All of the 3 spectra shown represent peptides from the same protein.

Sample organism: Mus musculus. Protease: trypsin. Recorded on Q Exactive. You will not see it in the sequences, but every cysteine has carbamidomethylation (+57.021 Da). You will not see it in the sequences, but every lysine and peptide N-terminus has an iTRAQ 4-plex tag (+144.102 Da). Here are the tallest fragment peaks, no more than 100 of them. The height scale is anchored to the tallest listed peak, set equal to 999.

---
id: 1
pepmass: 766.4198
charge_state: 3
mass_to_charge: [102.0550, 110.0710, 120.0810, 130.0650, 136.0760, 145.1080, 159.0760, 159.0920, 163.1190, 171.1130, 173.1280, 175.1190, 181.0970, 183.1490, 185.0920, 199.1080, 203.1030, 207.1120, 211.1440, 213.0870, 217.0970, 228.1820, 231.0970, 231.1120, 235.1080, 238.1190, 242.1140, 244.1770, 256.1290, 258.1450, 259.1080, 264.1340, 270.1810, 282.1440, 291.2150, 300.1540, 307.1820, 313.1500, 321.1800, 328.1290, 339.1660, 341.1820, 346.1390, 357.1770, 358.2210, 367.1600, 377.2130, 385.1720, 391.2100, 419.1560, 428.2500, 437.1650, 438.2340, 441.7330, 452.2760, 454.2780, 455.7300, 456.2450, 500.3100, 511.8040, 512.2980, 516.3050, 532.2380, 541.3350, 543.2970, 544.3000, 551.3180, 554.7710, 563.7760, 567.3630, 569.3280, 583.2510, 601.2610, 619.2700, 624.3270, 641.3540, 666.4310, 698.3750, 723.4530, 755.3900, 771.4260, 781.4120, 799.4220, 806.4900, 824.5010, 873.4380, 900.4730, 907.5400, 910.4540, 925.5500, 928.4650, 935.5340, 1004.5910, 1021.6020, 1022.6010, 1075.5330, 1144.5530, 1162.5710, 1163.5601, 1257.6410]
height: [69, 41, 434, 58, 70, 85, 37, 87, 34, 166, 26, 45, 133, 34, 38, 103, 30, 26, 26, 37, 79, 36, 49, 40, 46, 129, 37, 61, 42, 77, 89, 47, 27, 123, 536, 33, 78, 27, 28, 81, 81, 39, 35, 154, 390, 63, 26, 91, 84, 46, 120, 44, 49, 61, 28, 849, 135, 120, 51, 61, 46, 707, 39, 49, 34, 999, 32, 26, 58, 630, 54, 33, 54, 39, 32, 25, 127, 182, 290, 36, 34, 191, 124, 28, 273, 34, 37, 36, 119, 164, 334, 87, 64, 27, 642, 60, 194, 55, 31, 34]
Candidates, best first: {"VNWPGTEFSLPTTGVLYK": 0.99}
Peak identities:
m/z 102.0550: Imm-E
m/z 120.0810: Imm-F
m/z 136.0760: Imm-Y
m/z 145.1080: intact tag
m/z 159.0760: internal-GT
m/z 159.0920: Imm-W
m/z 171.1130: internal-PT-CO
m/z 181.0970: internal-PT-H2O
m/z 183.1490: internal-LP-CO
m/z 185.0920: internal-TT-H2O
m/z 199.1080: internal-PT
m/z 203.1030: internal-TT
m/z 207.1120: internal-FS-CO
m/z 211.1440: internal-LP
m/z 213.0870: internal-TE-H2O
m/z 217.0970: internal-FS-H2O
m/z 231.0970: internal-TE
m/z 235.1080: internal-FS
m/z 238.1190: internal-PGT-H2O
m/z 244.1770: b1
m/z 256.1290: internal-PGT
m/z 258.1450: internal-TGV
m/z 270.1810: internal-GVL
m/z 282.1440: internal-PTT-H2O
m/z 291.2150: y1
m/z 300.1540: internal-PTT
m/z 357.1770: internal-PTTG
m/z 358.2210: b2
m/z 385.1720: internal-PGTE
m/z 454.2780: y2
m/z 456.2450: internal-PTTGV
m/z 511.8040: y8++
m/z 516.3050: a3
m/z 532.2380: internal-PGTEF
m/z 544.3000: b3
m/z 567.3630: y3
m/z 569.3280: internal-PTTGVL
m/z 619.2700: internal-PGTEFS
m/z 624.3270: b4-NH3
m/z 641.3540: b4
m/z 666.4310: y4
m/z 698.3750: b5
m/z 723.4530: y5
m/z 771.4260: a6
m/z 781.4120: b6-H2O
m/z 799.4220: b6
m/z 806.4900: y6-H2O
m/z 824.5010: y6
m/z 900.4730: a7
m/z 907.5400: y7-H2O
m/z 910.4540: b7-H2O
m/z 925.5500: y7
m/z 928.4650: b7
m/z 1004.5910: y8-H2O
m/z 1022.6010: y8
m/z 1075.5330: b8
m/z 1144.5530: b9-H2O
m/z 1162.5710: b9
m/z 1257.6410: b10-H2O

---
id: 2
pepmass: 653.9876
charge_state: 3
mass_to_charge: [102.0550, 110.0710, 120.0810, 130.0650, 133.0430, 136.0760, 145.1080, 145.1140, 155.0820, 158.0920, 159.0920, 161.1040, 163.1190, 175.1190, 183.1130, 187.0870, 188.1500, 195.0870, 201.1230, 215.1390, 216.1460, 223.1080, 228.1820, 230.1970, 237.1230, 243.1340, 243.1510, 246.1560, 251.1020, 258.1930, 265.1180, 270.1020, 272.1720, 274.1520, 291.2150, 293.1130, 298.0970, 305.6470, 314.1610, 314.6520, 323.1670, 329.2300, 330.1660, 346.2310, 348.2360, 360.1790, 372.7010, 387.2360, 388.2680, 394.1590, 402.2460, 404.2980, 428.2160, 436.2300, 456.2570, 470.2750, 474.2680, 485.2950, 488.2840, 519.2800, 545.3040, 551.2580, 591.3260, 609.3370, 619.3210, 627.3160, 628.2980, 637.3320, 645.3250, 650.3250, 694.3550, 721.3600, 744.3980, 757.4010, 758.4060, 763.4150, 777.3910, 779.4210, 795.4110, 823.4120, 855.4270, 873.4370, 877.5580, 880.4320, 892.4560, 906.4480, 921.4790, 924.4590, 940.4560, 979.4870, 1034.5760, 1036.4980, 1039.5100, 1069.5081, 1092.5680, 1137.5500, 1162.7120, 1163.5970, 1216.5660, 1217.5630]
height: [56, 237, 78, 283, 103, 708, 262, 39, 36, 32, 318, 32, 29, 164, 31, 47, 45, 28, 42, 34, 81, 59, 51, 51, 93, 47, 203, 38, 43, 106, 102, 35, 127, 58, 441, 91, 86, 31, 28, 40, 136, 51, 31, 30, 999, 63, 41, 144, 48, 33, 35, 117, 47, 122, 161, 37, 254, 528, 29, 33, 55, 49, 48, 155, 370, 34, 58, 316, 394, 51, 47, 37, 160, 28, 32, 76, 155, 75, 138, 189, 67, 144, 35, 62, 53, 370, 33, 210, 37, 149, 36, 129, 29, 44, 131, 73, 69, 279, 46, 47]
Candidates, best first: {"IESYWTYEVCHGK": 0.99}
Peak identities:
m/z 102.0550: Imm-E
m/z 110.0710: Imm-H
m/z 133.0430: Imm-C(cam)
m/z 136.0760: Imm-Y
m/z 145.1080: intact tag
m/z 159.0920: Imm-W
m/z 195.0870: internal-HG
m/z 223.1080: internal-SY-CO
m/z 230.1970: a1
m/z 237.1230: internal-TY-CO
m/z 243.1510: y3++
m/z 251.1020: internal-SY
m/z 258.1930: b1
m/z 265.1180: internal-TY
m/z 270.1020: internal-CH-CO
m/z 291.2150: y1
m/z 293.1130: internal-YE
m/z 298.0970: internal-CH
m/z 314.6520: y4-NH3++
m/z 323.1670: y4++
m/z 348.2360: y2
m/z 372.7010: y5++
m/z 387.2360: b2
m/z 394.1590: internal-TYE
m/z 428.2160: y6-H2O++
m/z 456.2570: b3-H2O
m/z 474.2680: b3
m/z 485.2950: y3
m/z 609.3370: a4
m/z 619.3210: b4-H2O
m/z 627.3160: y4-H2O
m/z 628.2980: y4-NH3
m/z 637.3320: b4
m/z 645.3250: y4
m/z 744.3980: y5
m/z 795.4110: a5
m/z 823.4120: b5
m/z 855.4270: y6-H2O
m/z 873.4370: y6
m/z 906.4480: b6-H2O
m/z 924.4590: b6
m/z 1036.4980: y7
m/z 1069.5081: b7-H2O
m/z 1137.5500: y8
m/z 1216.5660: b8
m/z 1217.5630: b8 13C

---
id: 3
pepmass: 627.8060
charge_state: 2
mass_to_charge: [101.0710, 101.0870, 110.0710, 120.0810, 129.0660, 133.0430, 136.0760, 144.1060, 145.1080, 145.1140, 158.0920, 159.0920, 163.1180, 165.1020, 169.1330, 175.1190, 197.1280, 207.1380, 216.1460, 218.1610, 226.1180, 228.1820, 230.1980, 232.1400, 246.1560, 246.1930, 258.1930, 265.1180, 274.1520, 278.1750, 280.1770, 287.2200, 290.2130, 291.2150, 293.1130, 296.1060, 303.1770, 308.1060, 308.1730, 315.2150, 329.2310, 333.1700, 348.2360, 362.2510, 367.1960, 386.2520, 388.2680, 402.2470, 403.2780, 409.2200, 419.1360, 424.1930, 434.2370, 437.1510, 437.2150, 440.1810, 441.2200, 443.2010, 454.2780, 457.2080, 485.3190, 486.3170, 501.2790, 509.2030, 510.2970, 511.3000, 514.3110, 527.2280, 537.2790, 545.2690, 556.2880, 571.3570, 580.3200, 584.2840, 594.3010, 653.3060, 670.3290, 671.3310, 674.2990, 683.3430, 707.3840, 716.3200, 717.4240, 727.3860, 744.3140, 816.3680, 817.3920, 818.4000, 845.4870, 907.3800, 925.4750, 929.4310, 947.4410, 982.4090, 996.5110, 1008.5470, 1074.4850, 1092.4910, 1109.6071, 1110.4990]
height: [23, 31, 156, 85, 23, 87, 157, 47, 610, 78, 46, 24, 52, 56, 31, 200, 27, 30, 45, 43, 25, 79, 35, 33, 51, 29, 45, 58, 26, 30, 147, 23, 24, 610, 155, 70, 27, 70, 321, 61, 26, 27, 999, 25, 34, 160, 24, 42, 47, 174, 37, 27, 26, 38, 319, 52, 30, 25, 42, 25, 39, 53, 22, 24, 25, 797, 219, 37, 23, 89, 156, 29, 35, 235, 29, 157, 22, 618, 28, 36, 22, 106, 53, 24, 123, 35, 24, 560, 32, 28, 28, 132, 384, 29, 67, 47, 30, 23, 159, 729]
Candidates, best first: {"YEFCYGK": 0.99}
Peak identities:
m/z 120.0810: Imm-F
m/z 133.0430: Imm-C(cam)
m/z 136.0760: Imm-Y
m/z 145.1080: intact tag
m/z 280.1770: a1
m/z 291.2150: y1
m/z 308.1060: internal-FC
m/z 308.1730: b1
m/z 348.2360: y2
m/z 409.2200: a2
m/z 419.1360: internal-EFC-H2O
m/z 437.1510: internal-EFC
m/z 437.2150: b2
m/z 511.3000: y3
m/z 556.2880: a3
m/z 584.2840: b3
m/z 671.3310: y4
m/z 716.3200: a4
m/z 744.3140: b4
m/z 818.4000: y5
m/z 907.3800: b5
m/z 929.4310: y6-H2O
m/z 947.4410: y6

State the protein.
Endoplasmic reticulum lectin 1 (Erlec1, Q8VEH8).

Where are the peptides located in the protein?
VNWPGTEFSLPTTGVLYK (45-62), IESYWTYEVCHGK (117-129), YEFCYGK (354-360).

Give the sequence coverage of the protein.
The covered part amounts to 38 of 483 residues (8%).